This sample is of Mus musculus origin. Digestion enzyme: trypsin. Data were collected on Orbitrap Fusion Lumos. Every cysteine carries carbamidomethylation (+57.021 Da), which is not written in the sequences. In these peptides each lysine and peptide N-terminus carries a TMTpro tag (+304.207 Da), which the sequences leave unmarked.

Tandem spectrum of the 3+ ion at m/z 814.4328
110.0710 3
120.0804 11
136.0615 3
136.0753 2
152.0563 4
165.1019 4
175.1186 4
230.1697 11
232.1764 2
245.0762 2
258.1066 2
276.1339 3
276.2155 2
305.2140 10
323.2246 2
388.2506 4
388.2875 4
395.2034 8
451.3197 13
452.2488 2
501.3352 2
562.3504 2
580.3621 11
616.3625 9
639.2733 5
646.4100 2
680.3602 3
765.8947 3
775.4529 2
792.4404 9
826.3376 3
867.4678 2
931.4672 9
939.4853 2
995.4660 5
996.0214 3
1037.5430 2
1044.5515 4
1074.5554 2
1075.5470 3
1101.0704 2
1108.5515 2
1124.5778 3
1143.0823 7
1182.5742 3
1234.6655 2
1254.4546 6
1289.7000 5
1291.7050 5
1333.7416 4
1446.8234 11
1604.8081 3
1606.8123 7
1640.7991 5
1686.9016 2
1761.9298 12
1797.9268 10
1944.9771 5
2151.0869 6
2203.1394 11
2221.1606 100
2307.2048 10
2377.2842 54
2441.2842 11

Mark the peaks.
y1 +K	451.32
y2 +E	580.36
y4 +PD	792.44
y8	1234.67
y9 +V	1333.74
y10 +I	1446.82
y13 +AED	1761.93
b1 +M[Oxidation]	452.25
b3 +LD	680.36
b6 +AED	995.47
b7 +I	1108.55
b14^2+	931.47
y2-H2O	562.35
b2-CH4SO	501.34
b3-CH4SO	616.36
b7-CH4SO	1044.55
b14-CH4SO	1797.93
p	2441.28
intact tag	305.21

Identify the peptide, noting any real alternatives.
M[Oxidation]LDAEDIVNTARPDEK, probability 99%

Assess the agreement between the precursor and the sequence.
The calculated m/z comes out at 814.4328, for an error of 0.0 ppm.

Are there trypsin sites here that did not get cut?
The peptide contains none.

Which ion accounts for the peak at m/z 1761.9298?
The ion at m/z 1761.9298 is y13, corresponding to the last 13 residues (AEDIVNTARPDEK), charge 1+.

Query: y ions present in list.
y1, y2, y4, y8, y9, y10 and y13.